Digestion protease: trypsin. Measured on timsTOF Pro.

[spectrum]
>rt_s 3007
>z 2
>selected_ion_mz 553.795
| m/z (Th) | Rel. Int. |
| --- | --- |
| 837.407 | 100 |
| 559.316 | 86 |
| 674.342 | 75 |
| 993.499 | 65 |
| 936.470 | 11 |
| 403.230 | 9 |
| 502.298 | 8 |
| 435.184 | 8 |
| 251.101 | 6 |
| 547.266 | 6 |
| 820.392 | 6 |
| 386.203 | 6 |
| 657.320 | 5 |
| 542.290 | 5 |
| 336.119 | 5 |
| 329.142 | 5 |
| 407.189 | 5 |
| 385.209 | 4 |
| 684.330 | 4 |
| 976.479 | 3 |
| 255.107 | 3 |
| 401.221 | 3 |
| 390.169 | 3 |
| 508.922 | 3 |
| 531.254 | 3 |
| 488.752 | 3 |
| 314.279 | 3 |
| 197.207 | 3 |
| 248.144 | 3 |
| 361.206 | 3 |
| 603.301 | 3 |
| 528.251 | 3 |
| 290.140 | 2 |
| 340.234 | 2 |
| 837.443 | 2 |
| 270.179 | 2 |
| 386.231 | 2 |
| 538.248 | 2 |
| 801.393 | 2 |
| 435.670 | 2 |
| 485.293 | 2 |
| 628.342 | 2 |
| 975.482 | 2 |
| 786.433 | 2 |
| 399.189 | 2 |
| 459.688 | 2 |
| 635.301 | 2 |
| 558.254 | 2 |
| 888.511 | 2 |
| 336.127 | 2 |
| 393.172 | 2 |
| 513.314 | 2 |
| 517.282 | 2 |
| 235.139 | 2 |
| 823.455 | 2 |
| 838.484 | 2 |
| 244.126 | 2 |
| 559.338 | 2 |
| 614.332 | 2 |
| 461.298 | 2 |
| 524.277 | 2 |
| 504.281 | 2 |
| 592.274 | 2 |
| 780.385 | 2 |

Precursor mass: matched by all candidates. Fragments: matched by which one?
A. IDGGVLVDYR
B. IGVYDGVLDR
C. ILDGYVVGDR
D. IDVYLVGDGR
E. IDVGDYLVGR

The answer is B. Compare the matched b and y ions: 1 for A, 8 for B, 1 for C, 1 for D and 2 for E.

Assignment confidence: 0.99
Fragment assignments:
y7 837.407
y5 559.316
y6 674.342
y9 993.499
y8 936.470
y3 403.230
y4 502.298
internal GVYD 435.184
y7-NH3 820.392
y3-NH3 386.203
y6-NH3 657.320
y5-NH3 542.290
internal YDG 336.119
internal DGVL 385.209
y9-NH3 976.479
y2 290.140
b3 270.179
y9-H2O 975.482